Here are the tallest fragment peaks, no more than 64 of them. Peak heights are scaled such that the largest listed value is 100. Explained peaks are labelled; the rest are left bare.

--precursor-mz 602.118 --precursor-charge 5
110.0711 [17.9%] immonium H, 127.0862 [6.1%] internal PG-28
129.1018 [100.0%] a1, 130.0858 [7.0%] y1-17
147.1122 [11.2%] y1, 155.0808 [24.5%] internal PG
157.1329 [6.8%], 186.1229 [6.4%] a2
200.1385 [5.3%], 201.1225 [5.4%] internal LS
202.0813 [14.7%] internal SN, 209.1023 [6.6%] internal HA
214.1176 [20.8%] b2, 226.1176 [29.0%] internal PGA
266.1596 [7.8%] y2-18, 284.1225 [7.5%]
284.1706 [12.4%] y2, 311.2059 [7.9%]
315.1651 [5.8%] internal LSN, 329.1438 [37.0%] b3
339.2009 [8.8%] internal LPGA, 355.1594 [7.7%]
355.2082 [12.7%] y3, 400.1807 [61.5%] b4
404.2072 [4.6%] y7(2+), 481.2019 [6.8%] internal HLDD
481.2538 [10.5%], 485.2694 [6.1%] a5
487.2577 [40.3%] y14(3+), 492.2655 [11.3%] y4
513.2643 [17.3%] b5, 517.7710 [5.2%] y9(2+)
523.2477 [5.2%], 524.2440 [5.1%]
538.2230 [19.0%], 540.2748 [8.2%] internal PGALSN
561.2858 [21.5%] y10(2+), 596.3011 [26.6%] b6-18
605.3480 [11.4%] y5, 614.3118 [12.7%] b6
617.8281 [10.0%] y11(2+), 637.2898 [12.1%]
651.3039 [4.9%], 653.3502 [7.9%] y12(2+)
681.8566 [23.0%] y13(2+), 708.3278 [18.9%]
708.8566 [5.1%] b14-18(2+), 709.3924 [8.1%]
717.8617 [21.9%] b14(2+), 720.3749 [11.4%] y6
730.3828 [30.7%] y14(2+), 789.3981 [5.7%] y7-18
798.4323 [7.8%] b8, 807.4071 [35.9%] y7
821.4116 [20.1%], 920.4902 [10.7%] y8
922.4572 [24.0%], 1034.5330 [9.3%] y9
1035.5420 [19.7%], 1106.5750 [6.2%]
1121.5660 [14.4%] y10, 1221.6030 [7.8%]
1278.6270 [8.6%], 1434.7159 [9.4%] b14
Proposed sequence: [Carbamidomethyl]-VGDALTLAVGHLDDLPGALSNLSDLHAHK
Probability correct: 75%
Alternatives: none close
Precursor neutral mass: 3005.554 Da

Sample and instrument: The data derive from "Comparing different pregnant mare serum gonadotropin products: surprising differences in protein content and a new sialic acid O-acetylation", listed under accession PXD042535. The sample was taken from Equus caballus. Experimental condition: material: pregnant mare serum gonadotropin product; product: company A. The peptides result from digestion with trypsin. The measurements were made on Q Exactive.